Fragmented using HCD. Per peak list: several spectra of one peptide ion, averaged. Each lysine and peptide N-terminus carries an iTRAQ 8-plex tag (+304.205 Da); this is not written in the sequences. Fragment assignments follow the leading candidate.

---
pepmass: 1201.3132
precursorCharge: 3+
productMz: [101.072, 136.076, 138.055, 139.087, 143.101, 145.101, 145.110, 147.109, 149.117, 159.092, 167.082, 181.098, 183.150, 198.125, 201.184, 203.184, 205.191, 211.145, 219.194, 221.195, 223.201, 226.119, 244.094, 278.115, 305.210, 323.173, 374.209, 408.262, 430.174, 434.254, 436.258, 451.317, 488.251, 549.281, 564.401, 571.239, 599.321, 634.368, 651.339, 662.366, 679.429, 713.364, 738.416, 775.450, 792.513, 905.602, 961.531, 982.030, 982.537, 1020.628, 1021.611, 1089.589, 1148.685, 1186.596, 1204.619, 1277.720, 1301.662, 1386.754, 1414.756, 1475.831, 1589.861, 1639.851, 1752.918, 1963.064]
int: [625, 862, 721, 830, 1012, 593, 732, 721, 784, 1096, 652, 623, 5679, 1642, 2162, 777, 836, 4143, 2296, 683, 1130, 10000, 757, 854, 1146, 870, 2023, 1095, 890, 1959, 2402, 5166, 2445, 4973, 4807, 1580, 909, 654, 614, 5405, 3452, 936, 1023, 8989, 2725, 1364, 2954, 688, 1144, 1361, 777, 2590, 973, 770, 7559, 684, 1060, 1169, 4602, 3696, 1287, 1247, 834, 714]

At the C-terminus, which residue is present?
Lysine, i.e. K.

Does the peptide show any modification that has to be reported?
No modification to report.

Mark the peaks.
451.317 (y1), 564.401 (y2), 679.429 (y3), 792.513 (y4), 905.602 (y5), 1020.628 (y6), 1148.685 (y7), 1277.720 (y8), 1475.831 (y10), 738.416 (y10²⁺), 1589.861 (y11), 1752.918 (y12), 1963.064 (y14), 982.030 (y14²⁺), 434.254 (b1), 549.281 (b2), 662.366 (b3), 775.450 (b4), 961.531 (b5), 1089.589 (b6), 1204.619 (b7), 1301.662 (b8), 1414.756 (b9), 1639.851 (b11), 1186.596 (b7-H2O), 634.368 (a3), 1386.754 (a9), 183.150 (internal PL-CO), 198.125 (internal PQ-CO), 211.145 (internal PL), 226.119 (internal PQ), 244.094 (internal QD), 278.115 (internal YN), 323.173 (internal PQP), 374.209 (internal PIY), 430.174 (internal WQD), 436.258 (internal PLPQ), 488.251 (internal PIYN), 571.239 (internal PTEQD), 599.321 (internal PQPIY), 713.364 (internal PQPIYN), 101.072 (imm Q), 136.076 (imm Y), 159.092 (imm W), 305.210 (whole tag), 982.537 (y14²⁺ iso1)

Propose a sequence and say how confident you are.
EDLIWQDPLPQPIYNPTEQDIIDLK
Estimated confidence: secure
Alternatives: -